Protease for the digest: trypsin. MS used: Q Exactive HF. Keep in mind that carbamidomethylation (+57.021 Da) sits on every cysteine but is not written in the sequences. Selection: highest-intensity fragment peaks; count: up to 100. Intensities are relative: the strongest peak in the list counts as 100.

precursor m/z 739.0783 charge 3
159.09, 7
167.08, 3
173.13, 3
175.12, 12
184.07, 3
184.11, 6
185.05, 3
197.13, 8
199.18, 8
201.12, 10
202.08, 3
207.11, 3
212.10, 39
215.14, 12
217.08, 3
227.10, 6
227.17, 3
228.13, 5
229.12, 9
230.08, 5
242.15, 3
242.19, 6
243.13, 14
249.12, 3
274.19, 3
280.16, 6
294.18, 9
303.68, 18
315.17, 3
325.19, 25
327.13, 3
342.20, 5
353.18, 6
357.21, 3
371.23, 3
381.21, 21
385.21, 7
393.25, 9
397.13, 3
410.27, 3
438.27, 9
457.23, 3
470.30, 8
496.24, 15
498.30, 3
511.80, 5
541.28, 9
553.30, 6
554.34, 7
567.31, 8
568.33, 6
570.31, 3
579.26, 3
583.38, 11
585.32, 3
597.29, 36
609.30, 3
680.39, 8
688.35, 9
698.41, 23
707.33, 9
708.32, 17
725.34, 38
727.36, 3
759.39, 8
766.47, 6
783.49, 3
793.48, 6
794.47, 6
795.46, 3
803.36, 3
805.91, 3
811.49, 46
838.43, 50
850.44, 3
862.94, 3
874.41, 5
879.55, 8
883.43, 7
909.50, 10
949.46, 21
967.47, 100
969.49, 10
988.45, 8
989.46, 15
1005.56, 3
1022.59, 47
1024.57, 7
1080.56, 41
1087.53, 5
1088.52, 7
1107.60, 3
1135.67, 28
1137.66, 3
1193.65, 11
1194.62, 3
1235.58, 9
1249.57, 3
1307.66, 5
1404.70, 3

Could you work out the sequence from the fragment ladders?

Since the precursor at m/z 739.0783 has charge 3+, its neutral mass is 2214.213 Da.

y ladder as read from the C-terminus, with water plus a proton (19.018) as the base:
y2 294.18: +275.16 = a gap that could be F + K
y3 381.21: +87.03 = S
y4 496.24: +115.03 = D
y5 597.29: +101.05 = T
y6 725.34: +128.05 = Q
y7 838.43: +113.09 = L/I
y8 967.47: +129.04 = E
y9 1080.56: +113.09 = L/I
Interval from the last y ion to the full peptide (MH+): 1134.66 = a gap of unknown composition

b ladder from the N-terminus, baseline proton = 1.007:
b2 242.19: +241.18 = a gap that could be K + L/I
b3 371.23: +129.04 = E
b4 470.30: +99.07 = V
b5 583.38: +113.08 = L/I
b6 698.41: +115.03 = D
b7 811.49: +113.08 = L/I
b9 1022.59: +211.10 = a gap that could be N + P
b10 1135.67: +113.08 = L/I

Together the steps give <gap 241.18>EVLDL<gap 211.10>LLELQTDS<gap 275.16>, with each open stretch written as its mass. I and L are not distinguished.

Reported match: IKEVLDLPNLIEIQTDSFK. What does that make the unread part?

241.18: IK, 241.179 by calculation
211.10: PN, 211.096 by calculation
275.16: FK, 275.163 by calculation
Peptide mass: 2214.215 Da (calculated).

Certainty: almost certain
Ions assigned: 184.11 internal PN-CO; 199.18 internal LI-CO; 201.12 internal EV-CO; 212.10 internal PN; 215.14 internal IE-CO; 217.08 internal TD; 227.17 internal LI; 228.13 internal NL; 229.12 internal EV; 242.15 internal IQ; 242.19 b2; 243.13 internal IE; 294.18 y2; 325.19 internal LPN; 342.20 internal EVL; 357.21 internal KEV; 371.23 b3; 381.21 y3; 438.27 internal LPNL; 457.23 internal EVLD; 470.30 b4; 496.24 y4; 511.80 b9^2+; 567.31 internal PNLIE; 568.33 b10^2+; 583.38 b5; 597.29 y5; 680.39 b6-H2O; 698.41 b6; 707.33 y6-H2O; 708.32 y6-NH3; 725.34 y6; 783.49 a7; 793.48 b7-H2O; 794.47 b7-NH3; 811.49 b7; 838.43 y7; 909.50 b16-NH3^2+; 949.46 y8-H2O; 967.47 y8; 1005.56 b9-NH3; 1022.59 b9; 1080.56 y9; 1135.67 b10
Looks chimeric with: NDPELGKYWASLGDGIFVNDAFGTAHR (4+), giving 175.12 y1; 230.08 b2; 327.13 b3; 541.28 y5; 688.35 y6; 759.39 y7; 874.41 y8; 988.45 y9; 1087.53 y10; 1404.70 y13